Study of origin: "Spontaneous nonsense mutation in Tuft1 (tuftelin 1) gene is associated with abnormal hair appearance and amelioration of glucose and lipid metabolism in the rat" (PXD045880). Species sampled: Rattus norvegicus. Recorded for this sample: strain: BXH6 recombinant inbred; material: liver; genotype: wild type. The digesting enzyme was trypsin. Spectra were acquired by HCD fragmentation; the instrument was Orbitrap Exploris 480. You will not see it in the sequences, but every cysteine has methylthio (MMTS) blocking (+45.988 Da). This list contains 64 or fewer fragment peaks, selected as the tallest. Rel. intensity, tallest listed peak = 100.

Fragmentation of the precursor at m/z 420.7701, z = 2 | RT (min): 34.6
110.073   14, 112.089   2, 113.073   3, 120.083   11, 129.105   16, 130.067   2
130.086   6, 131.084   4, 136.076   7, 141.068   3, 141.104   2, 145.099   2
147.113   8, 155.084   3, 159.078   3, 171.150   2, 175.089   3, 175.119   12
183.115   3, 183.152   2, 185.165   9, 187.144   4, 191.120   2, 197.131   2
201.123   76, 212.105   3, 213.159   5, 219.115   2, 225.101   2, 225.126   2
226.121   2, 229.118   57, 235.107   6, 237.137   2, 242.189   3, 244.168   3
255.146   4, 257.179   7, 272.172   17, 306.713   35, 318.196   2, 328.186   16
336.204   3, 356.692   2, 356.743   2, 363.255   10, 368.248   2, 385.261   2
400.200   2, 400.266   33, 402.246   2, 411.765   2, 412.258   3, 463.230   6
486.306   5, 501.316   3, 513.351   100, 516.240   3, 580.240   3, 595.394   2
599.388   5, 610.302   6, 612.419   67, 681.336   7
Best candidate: DLVLKPR
Assignment confidence: near certain, 99%
Could also be: -
Error: +3.3 ppm | Backbone bonds with an ion: 6 of 6
Marked peaks:
y4+	513.35
a2+	201.12
y5+	612.42
b2+	229.12
y5++	306.71
y3+	400.27
y2+	272.17
b3+	328.19
y1+	175.12
y6++	363.26
internal LV-CO	185.17
y4++	257.18
internal LV	213.16
y2-NH3+	255.15
p-NH3++	412.26
p-H2O++	411.77
y5-NH3+	595.39